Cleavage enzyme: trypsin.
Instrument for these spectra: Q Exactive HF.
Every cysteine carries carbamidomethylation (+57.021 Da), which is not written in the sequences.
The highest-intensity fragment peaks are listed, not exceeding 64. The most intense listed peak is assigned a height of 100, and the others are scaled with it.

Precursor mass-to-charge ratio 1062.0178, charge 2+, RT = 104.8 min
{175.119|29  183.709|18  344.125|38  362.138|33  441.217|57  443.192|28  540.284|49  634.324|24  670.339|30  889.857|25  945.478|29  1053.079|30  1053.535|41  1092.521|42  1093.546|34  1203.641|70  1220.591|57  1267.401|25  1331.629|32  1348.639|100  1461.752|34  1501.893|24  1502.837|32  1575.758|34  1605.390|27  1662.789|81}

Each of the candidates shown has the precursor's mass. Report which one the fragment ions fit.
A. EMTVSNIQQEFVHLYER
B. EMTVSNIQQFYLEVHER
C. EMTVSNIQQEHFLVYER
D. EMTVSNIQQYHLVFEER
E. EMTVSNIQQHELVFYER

B, EMTVSNIQQFYLEVHER.

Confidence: near certain
What each peak is: 175.119 (y1 +R) | 441.217 (y3 +HE) | 540.284 (y4 +V) | 945.478 (y7 +YLE) | 1220.591 (y9 +QF) | 1348.639 (y10 +Q) | 1461.752 (y11 +I) | 362.138 (b3 +EMT) | 1331.629 (y10-NH3) | 344.125 (b3-H2O) | 443.192 (b4-H2O)